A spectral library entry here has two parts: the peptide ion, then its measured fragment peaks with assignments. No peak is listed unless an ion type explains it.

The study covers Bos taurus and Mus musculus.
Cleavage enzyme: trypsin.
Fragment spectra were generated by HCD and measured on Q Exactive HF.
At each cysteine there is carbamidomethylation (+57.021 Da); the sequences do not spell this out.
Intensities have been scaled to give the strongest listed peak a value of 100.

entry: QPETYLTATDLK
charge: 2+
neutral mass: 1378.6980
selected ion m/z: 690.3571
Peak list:
- 102.055 ... 21 [immonium E]
- 129.102 ... 78 [y(1)-18]
- 130.087 ... 29 [y(1)-17]
- 136.076 ... 19 [immonium Y]
- 147.113 ... 55 [y(1)]
- 203.103 ... 13 [int ET-28]
- 208.108 ... 46 [b(2)-18]
- 209.092 ... 49 [b(2)-17]
- 213.087 ... 41 [int ET-18]
- 231.097 ... 13 [int ET]
- 260.197 ... 100 [y(2)]
- 288.119 ... 13 [int ATD]
- 338.135 ... 27 [b(3)-17]
- 375.224 ... 23 [y(3)]
- 389.164 ... 13 [int TATD]
- 439.182 ... 41 [b(4)-17]
- 476.272 ... 27 [y(4)]
- 547.309 ... 39 [y(5)]
- 648.356 ... 78 [y(6)]
- 681.350 ... 69 [precursor-18^2]
- 714.348 ... 20 [b(6)-18]
- 761.440 ... 78 [y(7)]
- 815.398 ... 12 [b(7)-18]
- 886.433 ... 14 [b(8)-18]
- 924.503 ... 38 [y(8)]
- 1025.548 ... 18 [y(9)]
- 1102.505 ... 86 [b(10)-18]
- 1154.592 ... 16 [y(10)]
Confidence: 99%

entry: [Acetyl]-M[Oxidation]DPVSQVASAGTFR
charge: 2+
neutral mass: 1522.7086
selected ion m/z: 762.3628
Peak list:
- 120.081 ... 9 [immonium F]
- 169.134 ... 53 [int PV-28]
- 175.119 ... 20 [y(1)]
- 185.092 ... 10 [int DP-28]
- 190.053 ... 50 [b(1)]
- 197.129 ... 21 [int PV]
- 213.087 ... 18 [int DP]
- 216.097 ... 12 [int SQ]
- 241.081 ... 7 [b(2)-64]
- 266.150 ... 8 [int PVS-18]
- 284.160 ... 45 [int PVS]
- 305.080 ... 28 [b(2)]
- 312.156 ... 28 [int DPV]
- 399.186 ... 8 [int DPVS]
- 402.133 ... 29 [b(3)]
- 412.222 ... 14 [int PVSQ]
- 423.235 ... 7 [y(3)]
- 473.209 ... 9 [a(4)]
- 480.257 ... 25 [y(4)]
- 501.203 ... 15 [b(4)]
- 551.293 ... 15 [y(5)]
- 638.325 ... 44 [y(6)]
- 709.363 ... 82 [y(7)]
- 808.432 ... 55 [y(8)]
- 815.354 ... 8 [b(7)]
- 919.459 ... 7 [y(9)-17]
- 936.487 ... 29 [y(9)]
- 1005.508 ... 8 [y(10)-18]
- 1006.503 ... 11 [y(10)-17]
- 1023.522 ... 100 [y(10)]
- 1122.589 ... 13 [y(11)]
- 1219.642 ... 29 [y(12)]
- 1334.666 ... 8 [y(13)]
Confidence: 99%

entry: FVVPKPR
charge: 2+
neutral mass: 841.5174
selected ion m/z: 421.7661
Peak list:
- 70.066 ... 15 [immonium P]
- 72.081 ... 32 [immonium V]
- 84.081 ... 6 [immonium K-17]
- 120.081 ... 52 [immonium F]
- 175.119 ... 29 [y(1)]
- 197.128 ... 6 [int VP]
- 219.149 ... 100 [a(2)]
- 226.154 ... 7 [int PK]
- 247.144 ... 73 [b(2)]
- 249.163 ... 35 [y(4)^2]
- 255.148 ... 36 [y(2)-17]
- 272.174 ... 50 [y(2)]
- 298.697 ... 12 [y(5)^2]
- 400.265 ... 5 [y(3)]
- 497.318 ... 100 [y(4)]
- 596.387 ... 24 [y(5)]
Confidence: 99%

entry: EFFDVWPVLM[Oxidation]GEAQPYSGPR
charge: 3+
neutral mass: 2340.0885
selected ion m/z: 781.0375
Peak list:
- 169.133 ... 21 [int PV-28]
- 175.118 ... 9 [y(1)]
- 197.128 ... 18 [int PV]
- 249.122 ... 31 [a(2)]
- 263.102 ... 19 [int FD]
- 277.118 ... 17 [b(2)]
- 310.212 ... 11 [int PVL]
- 329.193 ... 9 [y(3)]
- 383.209 ... 13 [int VWP]
- 416.224 ... 15 [y(4)]
- 521.202 ... 18 [b(4)-18]
- 539.211 ... 10 [b(4)]
- 579.285 ... 11 [y(5)]
- 676.339 ... 100 [y(6)]
- 804.399 ... 12 [y(7)]
- 875.441 ... 47 [y(8)]
- 1061.502 ... 52 [y(10)]
- 1144.539 ... 18 [y(11)-64]
Confidence: 98%

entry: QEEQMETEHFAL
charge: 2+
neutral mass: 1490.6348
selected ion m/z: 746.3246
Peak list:
- 110.071 ... 100 [immonium H]
- 120.081 ... 57 [immonium F]
- 132.102 ... 15 [y(1)]
- 219.112 ... 16 [int FA]
- 230.114 ... 40 [a(2)]
- 240.098 ... 54 [b(2)-18]
- 241.081 ... 86 [b(2)-17]
- 257.140 ... 16 [int HF-28]
- 258.109 ... 61 [b(2)]
- 267.109 ... 17 [int EH]
- 285.135 ... 31 [int HF]
- 368.157 ... 27 [int TEH]
- 369.140 ... 28 [b(3)-18]
- 370.122 ... 32 [b(3)-17]
- 387.151 ... 28 [b(3)]
- 487.271 ... 32 [y(4)]
- 497.200 ... 31 [b(4)-18]
- 498.184 ... 35 [b(4)-17]
- 515.222 ... 20 [int TEHF]
- 562.719 ... 58 [b(9)-18^2]
- 628.238 ... 29 [b(5)-18]
- 629.231 ... 16 [b(5)-17]
- 757.290 ... 23 [b(6)-18]
- 775.305 ... 15 [b(6)]
- 977.437 ... 14 [y(8)]
- 987.377 ... 55 [b(8)-18]
Confidence: 99%